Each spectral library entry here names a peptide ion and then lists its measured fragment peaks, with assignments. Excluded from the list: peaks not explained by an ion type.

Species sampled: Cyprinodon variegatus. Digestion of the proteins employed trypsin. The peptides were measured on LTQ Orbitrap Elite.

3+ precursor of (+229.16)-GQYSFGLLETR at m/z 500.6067
120.081 Th, 100 "imm. F"
136.076 Th, 47 "imm. Y"
175.119 Th, 26 "y1"
230.170 Th, 29 "cleaved tag"
259.140 Th, 16 "y2-NH3"
276.167 Th, 40 "y2"
387.254 Th, 23 "a2"
405.208 Th, 27 "y3"
415.249 Th, 79 "b2"
518.292 Th, 26 "y4"
550.318 Th, 14 "a3"
578.313 Th, 53 "b3"
637.347 Th, 23 "a4"
647.332 Th, 23 "b4-H2O"
665.344 Th, 33 "b4"
688.400 Th, 53 "y6"
869.425 Th, 14 "b6"
Certainty: 0.99

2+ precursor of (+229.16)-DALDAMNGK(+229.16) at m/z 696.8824
230.170 Th, 96 "cleaved tag"
300.156 Th, 6 "int(ALD)"
345.197 Th, 61 "b1"
376.276 Th, 16 "y1"
388.239 Th, 34 "a2"
416.234 Th, 41 "b2"
433.297 Th, 19 "y2"
501.323 Th, 11 "a3"
529.318 Th, 22 "b3"
547.341 Th, 22 "y3"
644.345 Th, 100 "b4"
678.379 Th, 9 "y4"
687.386 Th, 8 "a5"
715.381 Th, 38 "b5"
749.417 Th, 25 "y5"
846.422 Th, 15 "b6"
864.445 Th, 19 "y6"
960.462 Th, 12 "b7"
977.523 Th, 8 "y7"
1392.753 Th, 45 "precursor"
Certainty: 0.99